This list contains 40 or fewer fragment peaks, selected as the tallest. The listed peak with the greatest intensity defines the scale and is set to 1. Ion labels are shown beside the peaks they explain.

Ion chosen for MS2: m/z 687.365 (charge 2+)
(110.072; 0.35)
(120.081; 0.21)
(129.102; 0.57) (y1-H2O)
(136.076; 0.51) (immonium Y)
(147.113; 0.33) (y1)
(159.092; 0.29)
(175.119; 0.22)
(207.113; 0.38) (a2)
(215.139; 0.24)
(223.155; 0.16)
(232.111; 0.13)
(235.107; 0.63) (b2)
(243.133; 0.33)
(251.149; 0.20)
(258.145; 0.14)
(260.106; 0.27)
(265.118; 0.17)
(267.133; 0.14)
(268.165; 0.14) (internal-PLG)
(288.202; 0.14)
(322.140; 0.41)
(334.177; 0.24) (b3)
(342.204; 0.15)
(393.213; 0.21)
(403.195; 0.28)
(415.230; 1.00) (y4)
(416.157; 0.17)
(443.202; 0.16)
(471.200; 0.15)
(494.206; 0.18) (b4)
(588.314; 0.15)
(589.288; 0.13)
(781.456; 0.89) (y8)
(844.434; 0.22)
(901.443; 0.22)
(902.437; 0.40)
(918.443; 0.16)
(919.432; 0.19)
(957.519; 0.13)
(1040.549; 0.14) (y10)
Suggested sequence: AYVC(+57.02)VPLGVPNGK
Match probability: 99%
Modifications: carbamidomethylation on C4 | Monoisotopic mass: 1372.7173 Da | Cleavages seen: 6 of 12 | Precursor neutral mass: 1372.715 Da

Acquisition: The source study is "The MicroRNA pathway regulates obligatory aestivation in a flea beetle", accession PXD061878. Sample: Psylliodes chrysocephalus. The sample: material: whole body, adult females (pool of 4). Digested with trypsin. The instrument was Q Exactive, and the fragmentation method was HCD.